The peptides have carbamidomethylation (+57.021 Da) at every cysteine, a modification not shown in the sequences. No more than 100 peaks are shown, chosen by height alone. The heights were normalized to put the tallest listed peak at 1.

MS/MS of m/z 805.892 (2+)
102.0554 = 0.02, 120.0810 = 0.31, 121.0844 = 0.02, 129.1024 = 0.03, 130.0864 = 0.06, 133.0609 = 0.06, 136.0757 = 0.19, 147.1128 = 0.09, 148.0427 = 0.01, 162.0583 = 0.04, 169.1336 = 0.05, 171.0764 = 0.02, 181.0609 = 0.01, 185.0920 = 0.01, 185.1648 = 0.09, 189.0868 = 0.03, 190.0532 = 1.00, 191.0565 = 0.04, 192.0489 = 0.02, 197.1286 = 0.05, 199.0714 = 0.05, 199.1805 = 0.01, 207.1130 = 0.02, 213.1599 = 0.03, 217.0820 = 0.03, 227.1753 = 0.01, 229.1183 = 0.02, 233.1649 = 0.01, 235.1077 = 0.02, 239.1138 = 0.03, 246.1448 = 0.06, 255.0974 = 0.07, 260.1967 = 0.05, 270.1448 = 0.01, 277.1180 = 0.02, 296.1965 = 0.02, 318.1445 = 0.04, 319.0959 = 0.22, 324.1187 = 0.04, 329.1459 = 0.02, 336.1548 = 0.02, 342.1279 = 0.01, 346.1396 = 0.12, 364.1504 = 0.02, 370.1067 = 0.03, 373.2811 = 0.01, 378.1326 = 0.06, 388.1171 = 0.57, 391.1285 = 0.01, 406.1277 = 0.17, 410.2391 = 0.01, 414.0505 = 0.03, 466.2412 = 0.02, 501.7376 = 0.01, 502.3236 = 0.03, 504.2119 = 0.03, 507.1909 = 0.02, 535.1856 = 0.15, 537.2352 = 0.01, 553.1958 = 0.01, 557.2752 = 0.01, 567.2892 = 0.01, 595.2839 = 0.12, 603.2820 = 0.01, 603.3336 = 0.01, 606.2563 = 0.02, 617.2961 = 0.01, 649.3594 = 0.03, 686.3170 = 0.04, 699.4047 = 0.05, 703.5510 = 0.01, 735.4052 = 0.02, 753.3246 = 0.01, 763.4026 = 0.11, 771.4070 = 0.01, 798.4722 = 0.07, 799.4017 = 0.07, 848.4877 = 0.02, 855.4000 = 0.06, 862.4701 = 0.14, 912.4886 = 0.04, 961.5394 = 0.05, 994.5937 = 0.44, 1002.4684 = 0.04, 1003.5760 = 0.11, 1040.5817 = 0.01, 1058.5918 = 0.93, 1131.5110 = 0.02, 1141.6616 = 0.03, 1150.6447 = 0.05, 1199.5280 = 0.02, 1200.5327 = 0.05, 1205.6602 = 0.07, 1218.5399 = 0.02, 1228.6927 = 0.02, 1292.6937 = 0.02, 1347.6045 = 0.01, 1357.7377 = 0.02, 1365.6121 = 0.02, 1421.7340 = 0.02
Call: [Acetyl]-M[Oxidation]ESFPVVNM[Oxidation]ELLK
Est. probability: 99%
Alternatives: none found
Formula: C71H115N15O23S2 | Source protein: aminocyclopropanecarboxylate oxidase (NbACO2b, A0A8J9SKY7) | Order taken from the database: none
Peak annotations:
- 147.1128: y1
- 260.1967: y2
- 373.2811: y3
- 502.3236: y4
- 649.3594: y5
- 763.4026: y6
- 862.4701: y7
- 961.5394: y8
- 1058.5918: y9
- 1205.6602: y10
- 603.3336: y10++
- 1292.6937: y11
- 1421.7340: y12
- 190.0532: b1
- 319.0959: b2
- 406.1277: b3
- 553.1958: b4
- 129.1024: y1-H2O
- 130.0864: y1-NH3
- 699.4047: y6-CH4SO
- 798.4722: y7-CH4SO
- 994.5937: y9-CH4SO
- 1040.5817: y9-H2O
- 1141.6616: y10-CH4SO
- 1228.6927: y11-CH4SO
- 1357.7377: y12-CH4SO
- 255.0974: b2-CH4SO
- 342.1279: b3-CH4SO
- 388.1171: b3-H2O
- 535.1856: b4-H2O
- 162.0583: a1
- 378.1326: a3
- 169.1336: internal PV-CO
- 189.0868: internal ES-CO
- 197.1286: internal PV
- 199.0714: internal ES-H2O
- 199.1805: internal LL-CO
- 207.1130: internal SF-CO
- 217.0820: internal ES
- 227.1753: internal LL
- 235.1077: internal SF
- 296.1965: internal PVV
- 346.1396: internal ESF-H2O
- 364.1504: internal ESF
- 391.1285: internal NM[Oxidation]E
- 410.2391: internal PVVN
- 504.2119: internal NM[Oxidation]EL
- 557.2752: internal PVVNM[Oxidation]
- 686.3170: internal PVVNM[Oxidation]E
- 102.0554: imm. E
- 120.0810: imm. F
- 121.0844: imm. F isotope
- 191.0565: b1 isotope

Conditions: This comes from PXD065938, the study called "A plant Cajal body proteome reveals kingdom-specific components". The material is from Nicotiana benthamiana. Cleaved with trypsin. The peak lists were processed by MaxQuant, which moves fragments of known charge to their 1+ m/z.